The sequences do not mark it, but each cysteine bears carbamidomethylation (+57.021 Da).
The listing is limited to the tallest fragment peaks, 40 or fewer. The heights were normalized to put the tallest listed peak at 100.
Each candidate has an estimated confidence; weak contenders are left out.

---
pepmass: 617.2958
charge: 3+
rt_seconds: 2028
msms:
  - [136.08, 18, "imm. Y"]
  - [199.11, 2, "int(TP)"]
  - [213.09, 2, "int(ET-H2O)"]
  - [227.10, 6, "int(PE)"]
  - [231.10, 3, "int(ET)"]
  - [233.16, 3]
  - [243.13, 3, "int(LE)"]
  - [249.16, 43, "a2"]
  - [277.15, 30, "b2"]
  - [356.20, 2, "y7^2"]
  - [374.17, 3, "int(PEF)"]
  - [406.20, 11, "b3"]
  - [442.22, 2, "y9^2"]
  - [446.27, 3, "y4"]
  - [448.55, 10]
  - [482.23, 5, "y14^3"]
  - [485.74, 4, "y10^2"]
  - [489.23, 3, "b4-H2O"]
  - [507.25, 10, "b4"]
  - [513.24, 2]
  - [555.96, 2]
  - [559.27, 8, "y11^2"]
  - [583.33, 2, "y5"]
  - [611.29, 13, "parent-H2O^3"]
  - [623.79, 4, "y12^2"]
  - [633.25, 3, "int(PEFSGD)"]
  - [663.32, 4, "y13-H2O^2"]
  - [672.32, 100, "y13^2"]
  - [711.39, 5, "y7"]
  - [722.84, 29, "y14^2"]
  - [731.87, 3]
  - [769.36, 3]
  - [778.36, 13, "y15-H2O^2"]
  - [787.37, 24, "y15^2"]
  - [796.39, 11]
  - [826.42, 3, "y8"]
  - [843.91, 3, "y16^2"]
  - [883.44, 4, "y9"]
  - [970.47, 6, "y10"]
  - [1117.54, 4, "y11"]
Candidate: YLETPEFSGDGAHALSR
Certainty: 0.99
Modified residues: none
Theoretical neutral mass: 1848.8642 Da
Intensity explained: 92%
Bonds covered: 12 of 16
Precursor neutral mass: 1848.866 Da
Stretches of unproven order: G11-A12, A14-R17

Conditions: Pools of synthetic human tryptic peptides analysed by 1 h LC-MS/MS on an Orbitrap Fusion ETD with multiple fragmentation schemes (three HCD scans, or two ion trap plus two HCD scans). Fragmentation type: HCD. The sample consists of synthetic peptides.